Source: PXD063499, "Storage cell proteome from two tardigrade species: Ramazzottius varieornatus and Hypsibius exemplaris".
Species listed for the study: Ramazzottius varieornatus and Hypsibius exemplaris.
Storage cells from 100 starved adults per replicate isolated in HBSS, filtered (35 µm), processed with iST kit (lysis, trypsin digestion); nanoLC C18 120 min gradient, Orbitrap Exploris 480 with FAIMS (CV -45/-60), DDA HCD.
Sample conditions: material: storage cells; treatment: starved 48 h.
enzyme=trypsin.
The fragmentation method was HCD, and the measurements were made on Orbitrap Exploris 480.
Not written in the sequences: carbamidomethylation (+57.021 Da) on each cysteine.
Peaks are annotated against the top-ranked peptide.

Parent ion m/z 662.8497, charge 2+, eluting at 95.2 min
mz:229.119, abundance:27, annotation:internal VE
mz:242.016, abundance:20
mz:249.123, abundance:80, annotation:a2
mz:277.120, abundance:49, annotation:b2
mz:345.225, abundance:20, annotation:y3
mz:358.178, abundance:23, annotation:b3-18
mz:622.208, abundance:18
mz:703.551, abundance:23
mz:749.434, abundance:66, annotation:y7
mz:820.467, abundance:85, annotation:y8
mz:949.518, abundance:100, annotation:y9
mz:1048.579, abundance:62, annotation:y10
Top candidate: EFVEASFAVIGR
Reliability: highly likely, 90%
Alternatives: none in contention
Calculated mass: 1323.6823 Da
Precursor error: +1.9 ppm
Matched intensity: 89%
Protein's organism: Hypsibius exemplaris
Order not fixed by the main ion series: E1-F2, S6-V9, I10-R12